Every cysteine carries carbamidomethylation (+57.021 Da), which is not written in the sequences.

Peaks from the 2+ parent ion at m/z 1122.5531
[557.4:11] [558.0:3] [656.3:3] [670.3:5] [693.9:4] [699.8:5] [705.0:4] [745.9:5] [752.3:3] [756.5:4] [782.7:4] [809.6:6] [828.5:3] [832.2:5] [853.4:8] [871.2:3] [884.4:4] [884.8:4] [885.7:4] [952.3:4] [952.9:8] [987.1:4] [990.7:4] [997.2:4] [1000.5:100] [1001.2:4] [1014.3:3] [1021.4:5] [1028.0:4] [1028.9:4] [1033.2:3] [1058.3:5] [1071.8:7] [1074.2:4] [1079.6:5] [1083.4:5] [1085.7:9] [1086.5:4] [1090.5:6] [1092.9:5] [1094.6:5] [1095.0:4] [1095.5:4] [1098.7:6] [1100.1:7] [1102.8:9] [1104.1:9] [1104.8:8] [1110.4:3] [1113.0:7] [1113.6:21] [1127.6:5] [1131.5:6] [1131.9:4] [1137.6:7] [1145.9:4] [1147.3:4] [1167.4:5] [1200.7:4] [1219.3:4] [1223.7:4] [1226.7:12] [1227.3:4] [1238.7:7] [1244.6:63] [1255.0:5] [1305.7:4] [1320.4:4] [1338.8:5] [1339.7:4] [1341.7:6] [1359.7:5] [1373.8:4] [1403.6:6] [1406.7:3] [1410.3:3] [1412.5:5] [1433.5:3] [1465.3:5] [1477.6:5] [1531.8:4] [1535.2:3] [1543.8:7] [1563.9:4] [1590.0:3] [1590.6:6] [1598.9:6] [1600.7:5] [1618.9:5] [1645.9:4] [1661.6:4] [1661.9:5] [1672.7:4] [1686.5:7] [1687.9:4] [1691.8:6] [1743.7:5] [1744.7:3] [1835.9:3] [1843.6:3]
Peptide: AIAEAAVSSAEMLPSDPEQLSK [fairly high]
Modifications: none
Explained intensity: 36%
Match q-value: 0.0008
Organism: Prymnesium parvum
Order not shown by the fragments: A1-V7, S9-A10, L13-P14, S15-D16, P17-K22
Peak labels: b10-H2O (853.4), y9 or b11 (1000.5), y10 (1113.6), b12 (1131.5), b13-H2O or y11-H2O (1226.7), y11 (1244.6), b14 (1341.7), y12 (1373.8), y14 (1531.8), b16 (1543.8), y15 (1618.9)

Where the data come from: This one is from Prymnesium parvum. The sample: strain: 12B1; material: lyophilized cell pellet; extract: tryptic peptides (urea/SDS lysate). Cleavage enzyme: trypsin. Instrument: Orbitrap Fusion; fragmentation: CID. Fragment m/z values are accurate only to about 0.5.